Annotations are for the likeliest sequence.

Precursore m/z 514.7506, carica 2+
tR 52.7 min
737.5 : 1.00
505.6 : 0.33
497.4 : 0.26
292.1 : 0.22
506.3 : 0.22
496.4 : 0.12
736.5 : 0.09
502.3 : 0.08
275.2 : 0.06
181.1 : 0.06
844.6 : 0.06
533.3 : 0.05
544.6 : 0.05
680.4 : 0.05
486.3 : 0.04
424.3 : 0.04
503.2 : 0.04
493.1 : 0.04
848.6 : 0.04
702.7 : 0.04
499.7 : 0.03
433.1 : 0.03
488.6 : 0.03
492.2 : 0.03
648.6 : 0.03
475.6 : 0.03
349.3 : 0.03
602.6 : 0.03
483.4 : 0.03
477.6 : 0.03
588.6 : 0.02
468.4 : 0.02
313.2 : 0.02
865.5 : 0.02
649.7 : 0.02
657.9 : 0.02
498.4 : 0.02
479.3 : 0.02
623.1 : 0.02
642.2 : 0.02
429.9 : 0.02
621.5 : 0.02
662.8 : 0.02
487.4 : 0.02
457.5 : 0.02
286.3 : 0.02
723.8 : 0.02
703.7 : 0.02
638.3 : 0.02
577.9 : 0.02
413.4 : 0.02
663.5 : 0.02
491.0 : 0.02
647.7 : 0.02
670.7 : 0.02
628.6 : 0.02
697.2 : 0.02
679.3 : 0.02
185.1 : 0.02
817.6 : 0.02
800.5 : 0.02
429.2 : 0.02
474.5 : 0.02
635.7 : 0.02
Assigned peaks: {"275.2": "b2-NH3", "292.1": "b2", "313.2": "y3", "349.3": "b3", "479.3": "b4-NH3", "496.4": "b4", "505.6": "precursor-H2O(2+)", "533.3": "y5", "680.4": "y6", "737.5": "y7", "848.6": "y8-NH3", "865.5": "y8"}
ID: YQGFGYGTK[Label:13C(6)15N(2)]
Match confidence: 99%
Monoisotopic mass: 1027.4854 Da | Precursor mass error: +1.2 ppm | Protein's organism: Staphylococcus aureus | Measured neutral mass: 1027.487 Da

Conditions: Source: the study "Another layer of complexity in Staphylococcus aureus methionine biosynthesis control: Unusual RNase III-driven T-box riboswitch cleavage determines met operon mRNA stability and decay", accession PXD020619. Derived from Staphylococcus aureus subsp. aureus str. Newman. Peptides were generated by digestion with trypsin. Fragmentation mode: CID. Fragment tolerance: 0.5 m/z.